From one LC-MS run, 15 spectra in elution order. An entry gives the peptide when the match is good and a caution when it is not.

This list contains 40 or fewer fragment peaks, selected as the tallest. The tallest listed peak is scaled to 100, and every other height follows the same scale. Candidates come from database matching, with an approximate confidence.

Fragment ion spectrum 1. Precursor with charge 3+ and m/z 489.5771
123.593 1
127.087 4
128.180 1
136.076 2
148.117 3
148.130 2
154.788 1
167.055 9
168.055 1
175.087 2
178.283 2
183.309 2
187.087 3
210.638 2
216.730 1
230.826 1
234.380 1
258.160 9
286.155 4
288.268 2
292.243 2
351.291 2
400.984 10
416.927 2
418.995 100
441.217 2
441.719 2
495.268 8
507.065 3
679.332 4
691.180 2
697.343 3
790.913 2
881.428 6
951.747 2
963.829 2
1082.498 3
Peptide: no reliable match

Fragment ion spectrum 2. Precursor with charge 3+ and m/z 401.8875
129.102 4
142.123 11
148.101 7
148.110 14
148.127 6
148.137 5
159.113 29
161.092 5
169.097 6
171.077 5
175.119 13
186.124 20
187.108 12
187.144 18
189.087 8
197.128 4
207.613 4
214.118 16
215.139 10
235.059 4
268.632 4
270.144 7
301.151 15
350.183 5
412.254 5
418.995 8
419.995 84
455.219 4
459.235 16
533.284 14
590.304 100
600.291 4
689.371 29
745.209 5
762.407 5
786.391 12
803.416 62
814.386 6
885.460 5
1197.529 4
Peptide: LTTIQNDRSR
Confidence: 50%
Competing matches: something unlisted, probability 50%
Labelled peaks:
129.102 4 n/a
142.123 11 n/a
148.101 7 n/a
148.110 14 n/a
148.127 6 n/a
148.137 5 n/a
159.113 29 n/a
161.092 5 n/a
169.097 6 n/a
171.077 5 n/a
175.119 13 y1
186.124 20 n/a
187.108 12 n/a
187.144 18 a2
189.087 8 n/a
197.128 4 b2-H2O
207.613 4 n/a
214.118 16 n/a
215.139 10 b2
235.059 4 n/a
268.632 4 n/a
270.144 7 n/a
301.151 15 n/a
350.183 5 n/a
412.254 5 n/a
418.995 8 n/a
419.995 84 n/a
455.219 4 n/a
459.235 16 n/a
533.284 14 y4
590.304 100 n/a
600.291 4 n/a
689.371 29 n/a
745.209 5 n/a
762.407 5 n/a
786.391 12 b7
803.416 62 n/a
814.386 6 n/a
885.460 5 n/a
1197.529 4 n/a

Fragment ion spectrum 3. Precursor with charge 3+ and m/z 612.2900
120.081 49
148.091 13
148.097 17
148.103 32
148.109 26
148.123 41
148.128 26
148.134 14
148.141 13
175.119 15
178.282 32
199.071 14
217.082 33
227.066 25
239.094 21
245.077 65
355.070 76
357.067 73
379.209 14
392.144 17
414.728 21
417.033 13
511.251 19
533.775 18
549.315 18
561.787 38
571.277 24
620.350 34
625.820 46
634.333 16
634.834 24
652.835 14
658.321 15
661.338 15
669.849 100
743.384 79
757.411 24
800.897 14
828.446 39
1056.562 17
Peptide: not identified

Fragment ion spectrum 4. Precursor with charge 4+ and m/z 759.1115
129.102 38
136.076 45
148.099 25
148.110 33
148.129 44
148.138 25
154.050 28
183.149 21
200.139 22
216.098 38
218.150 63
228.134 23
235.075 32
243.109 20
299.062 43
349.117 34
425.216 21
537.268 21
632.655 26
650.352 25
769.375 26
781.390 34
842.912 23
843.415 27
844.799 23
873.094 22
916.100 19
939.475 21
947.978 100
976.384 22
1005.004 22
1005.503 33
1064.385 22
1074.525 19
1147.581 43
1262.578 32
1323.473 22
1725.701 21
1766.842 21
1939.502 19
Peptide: SM[Oxidation]NTGYAGVQNPLFFKENTHMLFGDAK
Confidence: 90%
Competing matches: none
Labelled peaks:
129.102 38 y1-H2O
136.076 45 imm. Y
148.099 25 n/a
148.110 33 n/a
148.129 44 n/a
148.138 25 n/a
154.050 28 n/a
183.149 21 n/a
200.139 22 y2-H2O
216.098 38 n/a
218.150 63 y2
228.134 23 int(AGV)
235.075 32 b2
243.109 20 n/a
299.062 43 n/a
349.117 34 b3
425.216 21 n/a
537.268 21 y5
632.655 26 n/a
650.352 25 y6
769.375 26 y13++
781.390 34 y7
842.912 23 y14++
843.415 27 y14++ M+1
844.799 23 n/a
873.094 22 n/a
916.100 19 n/a
939.475 21 y16-NH3++
947.978 100 y16++
976.384 22 n/a
1005.004 22 y17++
1005.503 33 y17++ M+1
1064.385 22 n/a
1074.525 19 n/a
1147.581 43 n/a
1262.578 32 y11
1323.473 22 n/a
1725.701 21 n/a
1766.842 21 n/a
1939.502 19 n/a

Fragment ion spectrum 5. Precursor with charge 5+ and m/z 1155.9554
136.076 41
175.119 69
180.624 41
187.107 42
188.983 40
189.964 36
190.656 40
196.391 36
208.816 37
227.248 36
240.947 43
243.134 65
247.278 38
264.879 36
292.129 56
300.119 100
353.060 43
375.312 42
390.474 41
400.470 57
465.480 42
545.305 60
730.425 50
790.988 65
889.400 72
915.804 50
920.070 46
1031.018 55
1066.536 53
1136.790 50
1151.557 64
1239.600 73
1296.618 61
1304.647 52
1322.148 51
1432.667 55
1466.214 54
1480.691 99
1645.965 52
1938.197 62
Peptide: no confident match

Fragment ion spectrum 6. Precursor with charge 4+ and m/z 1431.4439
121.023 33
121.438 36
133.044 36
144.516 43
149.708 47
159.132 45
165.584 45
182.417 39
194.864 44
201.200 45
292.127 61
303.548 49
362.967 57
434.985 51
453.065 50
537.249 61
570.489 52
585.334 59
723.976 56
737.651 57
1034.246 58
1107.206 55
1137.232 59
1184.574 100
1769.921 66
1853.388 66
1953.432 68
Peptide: none found

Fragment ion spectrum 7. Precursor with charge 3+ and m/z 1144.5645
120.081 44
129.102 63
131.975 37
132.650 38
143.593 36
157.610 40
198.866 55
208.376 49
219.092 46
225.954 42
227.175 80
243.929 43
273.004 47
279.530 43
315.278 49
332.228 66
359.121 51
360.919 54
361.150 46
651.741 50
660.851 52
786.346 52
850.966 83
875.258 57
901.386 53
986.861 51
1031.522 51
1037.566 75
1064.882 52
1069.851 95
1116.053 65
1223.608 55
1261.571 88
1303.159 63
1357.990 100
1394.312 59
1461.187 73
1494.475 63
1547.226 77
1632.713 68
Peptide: LLLTAALFRTDIENEVEQNDDGTYSQYGKK
Confidence: 60%
Competing matches: something unlisted, probability 40%
Labelled peaks:
120.081 44 imm. F
129.102 63 y1-H2O
131.975 37 n/a
132.650 38 n/a
143.593 36 n/a
157.610 40 n/a
198.866 55 n/a
208.376 49 n/a
219.092 46 n/a
225.954 42 n/a
227.175 80 b2
243.929 43 n/a
273.004 47 n/a
279.530 43 n/a
315.278 49 n/a
332.228 66 y3
359.121 51 n/a
360.919 54 n/a
361.150 46 n/a
651.741 50 n/a
660.851 52 n/a
786.346 52 n/a
850.966 83 b15++
875.258 57 n/a
901.386 53 n/a
986.861 51 n/a
1031.522 51 y9
1037.566 75 n/a
1064.882 52 n/a
1069.851 95 n/a
1116.053 65 n/a
1223.608 55 n/a
1261.571 88 y11
1303.159 63 n/a
1357.990 100 n/a
1394.312 59 n/a
1461.187 73 n/a
1494.475 63 n/a
1547.226 77 n/a
1632.713 68 y14

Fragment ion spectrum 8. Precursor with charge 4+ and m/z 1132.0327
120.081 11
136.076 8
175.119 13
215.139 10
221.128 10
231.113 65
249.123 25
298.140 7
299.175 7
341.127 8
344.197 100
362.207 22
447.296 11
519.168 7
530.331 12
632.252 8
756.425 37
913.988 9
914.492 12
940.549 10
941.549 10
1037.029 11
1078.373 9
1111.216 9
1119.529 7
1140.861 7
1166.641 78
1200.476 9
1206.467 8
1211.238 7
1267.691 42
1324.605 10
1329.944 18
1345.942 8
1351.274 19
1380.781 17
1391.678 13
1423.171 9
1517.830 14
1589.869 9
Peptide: FTLLPTC[Carbamidomethyl]C[Carbamidomethyl]LGNC[Carbamidomethyl]DKGPNMM[Oxidation]IDEDTHAHLTPEAIPELLER
Confidence: 45%
Competing matches: FTLLPTC[Carbamidomethyl]C[Carbamidomethyl]LGNC[Carbamidomethyl]DKGPNM[Oxidation]MIDEDTHAHLTPEAIPELLER, probability 40%
Labelled peaks for the leading candidate:
120.081 11 imm. F
136.076 8 n/a
175.119 13 y1
215.139 10 int(TL)
221.128 10 a2
231.113 65 b2-H2O
249.123 25 b2
298.140 7 int(PEA)
299.175 7 n/a
341.127 8 n/a
344.197 100 b3-H2O
362.207 22 b3
447.296 11 n/a
519.168 7 int(PTC[Carbamidomethyl]C[Carbamidomethyl])
530.331 12 y4
632.252 8 int(PTC[Carbamidomethyl]C[Carbamidomethyl]L)
756.425 37 y6
913.988 9 y16++
914.492 12 y16++ M+1
940.549 10 y8
941.549 10 y8 M+1
1037.029 11 n/a
1078.373 9 n/a
1111.216 9 n/a
1119.529 7 n/a
1140.861 7 n/a
1166.641 78 y10
1200.476 9 n/a
1206.467 8 n/a
1211.238 7 n/a
1267.691 42 y11
1324.605 10 n/a
1329.944 18 n/a
1345.942 8 n/a
1351.274 19 n/a
1380.781 17 y12
1391.678 13 n/a
1423.171 9 y25++
1517.830 14 y13
1589.869 9 n/a

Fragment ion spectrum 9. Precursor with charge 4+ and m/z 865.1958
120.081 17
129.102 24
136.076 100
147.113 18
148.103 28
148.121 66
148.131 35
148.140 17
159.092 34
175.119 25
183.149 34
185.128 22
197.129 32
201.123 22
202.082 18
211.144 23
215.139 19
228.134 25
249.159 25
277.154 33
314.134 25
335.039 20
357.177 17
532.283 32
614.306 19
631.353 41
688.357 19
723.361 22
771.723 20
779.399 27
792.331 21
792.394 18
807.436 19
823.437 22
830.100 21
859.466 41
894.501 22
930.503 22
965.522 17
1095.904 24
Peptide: none found

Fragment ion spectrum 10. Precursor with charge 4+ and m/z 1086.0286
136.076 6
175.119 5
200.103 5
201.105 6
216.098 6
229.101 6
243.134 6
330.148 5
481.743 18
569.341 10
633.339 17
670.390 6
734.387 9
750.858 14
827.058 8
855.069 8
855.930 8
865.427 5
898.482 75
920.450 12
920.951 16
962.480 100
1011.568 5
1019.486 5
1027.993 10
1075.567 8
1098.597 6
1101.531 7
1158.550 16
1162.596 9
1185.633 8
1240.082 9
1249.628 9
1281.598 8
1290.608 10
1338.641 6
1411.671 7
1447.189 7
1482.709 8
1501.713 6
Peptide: AKGDALEMLDREGNPIESQFNYTLEAAQSSLPMTPM[Oxidation]TLR
Confidence: 99%
Competing matches: none
Labelled peaks:
136.076 6 imm. Y
175.119 5 y1
200.103 5 int(AQ)
201.105 6 int(PM-CO)
216.098 6 int(SQ)
229.101 6 int(PM)
243.134 6 int(LE)
330.148 5 int(PMT)
481.743 18 y8++
569.341 10 y5-CH4SO
633.339 17 y5
670.390 6 y6-CH4SO
734.387 9 y6
750.858 14 b14++
827.058 8 b22+++
855.069 8 n/a
855.930 8 b16++
865.427 5 y7
898.482 75 y8-CH4SO
920.450 12 b17++
920.951 16 b17++ M+1
962.480 100 y8
1011.568 5 y9-CH4SO
1019.486 5 b19-NH3++
1027.993 10 b19++
1075.567 8 y9
1098.597 6 y10-CH4SO
1101.531 7 b20++
1158.550 16 b21++
1162.596 9 y10
1185.633 8 y11-CH4SO
1240.082 9 b22++
1249.628 9 y11
1281.598 8 b23-H2O++
1290.608 10 b23++
1338.641 6 b24-NH3++
1411.671 7 b25++
1447.189 7 b26++
1482.709 8 b27++
1501.713 6 n/a

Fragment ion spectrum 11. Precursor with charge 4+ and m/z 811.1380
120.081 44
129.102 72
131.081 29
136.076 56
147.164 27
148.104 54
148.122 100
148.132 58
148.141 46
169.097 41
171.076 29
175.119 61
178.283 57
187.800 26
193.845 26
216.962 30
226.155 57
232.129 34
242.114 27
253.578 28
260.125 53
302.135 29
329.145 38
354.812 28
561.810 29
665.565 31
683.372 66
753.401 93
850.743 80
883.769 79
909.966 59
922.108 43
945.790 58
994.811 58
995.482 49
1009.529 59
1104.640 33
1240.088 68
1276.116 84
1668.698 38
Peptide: no reliable match

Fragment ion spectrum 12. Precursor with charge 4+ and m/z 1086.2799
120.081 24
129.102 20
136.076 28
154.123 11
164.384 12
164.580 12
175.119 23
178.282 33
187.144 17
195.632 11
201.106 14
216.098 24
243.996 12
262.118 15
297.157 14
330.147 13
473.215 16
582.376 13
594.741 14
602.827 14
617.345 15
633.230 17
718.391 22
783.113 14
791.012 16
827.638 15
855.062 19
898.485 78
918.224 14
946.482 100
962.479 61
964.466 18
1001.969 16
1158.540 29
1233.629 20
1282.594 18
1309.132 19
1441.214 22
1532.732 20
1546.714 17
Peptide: unidentified

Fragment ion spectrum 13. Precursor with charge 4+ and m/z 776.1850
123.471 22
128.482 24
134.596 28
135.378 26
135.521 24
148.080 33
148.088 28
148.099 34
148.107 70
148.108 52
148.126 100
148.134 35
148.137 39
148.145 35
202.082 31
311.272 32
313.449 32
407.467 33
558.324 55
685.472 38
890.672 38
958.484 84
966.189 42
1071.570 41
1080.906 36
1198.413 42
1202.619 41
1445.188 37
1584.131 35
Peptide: VGSKIDTEGALLGNIILQVLESHGVPTVNK
Confidence: 60%
Competing matches: something unlisted, probability 40%
Labelled peaks:
123.471 22 n/a
128.482 24 n/a
134.596 28 n/a
135.378 26 n/a
135.521 24 n/a
148.080 33 n/a
148.088 28 n/a
148.099 34 n/a
148.107 70 n/a
148.108 52 n/a
148.126 100 n/a
148.134 35 n/a
148.137 39 n/a
148.145 35 n/a
202.082 31 n/a
311.272 32 n/a
313.449 32 n/a
407.467 33 n/a
558.324 55 y5
685.472 38 n/a
890.672 38 n/a
958.484 84 b10
966.189 42 n/a
1071.570 41 b11
1080.906 36 n/a
1198.413 42 n/a
1202.619 41 n/a
1445.188 37 n/a
1584.131 35 n/a

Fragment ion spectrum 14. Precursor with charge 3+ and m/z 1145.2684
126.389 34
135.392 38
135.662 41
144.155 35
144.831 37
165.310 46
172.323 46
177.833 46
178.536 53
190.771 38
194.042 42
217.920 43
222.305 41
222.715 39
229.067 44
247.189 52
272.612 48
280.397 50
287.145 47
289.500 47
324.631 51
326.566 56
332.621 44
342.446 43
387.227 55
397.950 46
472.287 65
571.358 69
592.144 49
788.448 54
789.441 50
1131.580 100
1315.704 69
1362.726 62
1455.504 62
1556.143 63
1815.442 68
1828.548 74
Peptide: [Gln->pyro-Glu]-QVGSNIKPFLYTAAMDKGLTLASMLNDVPISR
Confidence: 60%
Competing matches: something unlisted, probability 40%
Labelled peaks:
126.389 34 n/a
135.392 38 n/a
135.662 41 n/a
144.155 35 n/a
144.831 37 n/a
165.310 46 n/a
172.323 46 n/a
177.833 46 n/a
178.536 53 n/a
190.771 38 n/a
194.042 42 n/a
217.920 43 n/a
222.305 41 n/a
222.715 39 n/a
229.067 44 n/a
247.189 52 n/a
272.612 48 n/a
280.397 50 n/a
287.145 47 n/a
289.500 47 n/a
324.631 51 n/a
326.566 56 n/a
332.621 44 n/a
342.446 43 n/a
387.227 55 n/a
397.950 46 n/a
472.287 65 y4
571.358 69 y5
592.144 49 n/a
788.448 54 n/a
789.441 50 n/a
1131.580 100 y10
1315.704 69 y12
1362.726 62 y25++
1455.504 62 n/a
1556.143 63 n/a
1815.442 68 n/a
1828.548 74 n/a

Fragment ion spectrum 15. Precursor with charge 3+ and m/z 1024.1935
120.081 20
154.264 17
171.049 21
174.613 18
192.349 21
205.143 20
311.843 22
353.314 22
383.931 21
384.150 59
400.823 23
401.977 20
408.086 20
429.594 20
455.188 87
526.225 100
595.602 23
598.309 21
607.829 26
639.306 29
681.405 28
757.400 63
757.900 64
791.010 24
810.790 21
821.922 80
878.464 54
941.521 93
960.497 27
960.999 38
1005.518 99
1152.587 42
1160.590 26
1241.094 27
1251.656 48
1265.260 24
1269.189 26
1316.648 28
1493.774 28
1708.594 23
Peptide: [Gln->pyro-Glu]-QSAGGAAIIHFLGGIHEIYFPYVLM[Oxidation]NPR
Confidence: 90%
Competing matches: none
Labelled peaks:
120.081 20 imm. F
154.264 17 n/a
171.049 21 n/a
174.613 18 n/a
192.349 21 n/a
205.143 20 n/a
311.843 22 n/a
353.314 22 n/a
383.931 21 n/a
384.150 59 b5
400.823 23 n/a
401.977 20 n/a
408.086 20 n/a
429.594 20 n/a
455.188 87 b6
526.225 100 b7
595.602 23 n/a
598.309 21 n/a
607.829 26 n/a
639.306 29 b8
681.405 28 y6-CH4SO
757.400 63 b16++
757.900 64 b16++ M+1
791.010 24 n/a
810.790 21 n/a
821.922 80 b17++
878.464 54 b18++
941.521 93 y8-CH4SO
960.497 27 n/a
960.999 38 n/a
1005.518 99 y8
1152.587 42 y9
1160.590 26 n/a
1241.094 27 n/a
1251.656 48 y10-CH4SO
1265.260 24 n/a
1269.189 26 n/a
1316.648 28 n/a
1493.774 28 y12-CH4SO
1708.594 23 n/a

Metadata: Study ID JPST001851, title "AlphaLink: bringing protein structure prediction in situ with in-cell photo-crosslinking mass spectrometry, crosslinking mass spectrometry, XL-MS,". The material is from Escherichia coli. Sample conditions: run type: fraction series; strain: K12; material: cells; treatment: photo-leucine labelling and in-cell UV crosslinking; dose: 0.75 mM photo-leucine; time: 22 h growth; medium: M9 minimal medium with 0.2% glucose; extract: membrane fraction, crosslinked peptides enriched by SCX and SEC; fraction: SCX18_SEC6. Enzyme: trypsin. Which instrument? Orbitrap Fusion Lumos.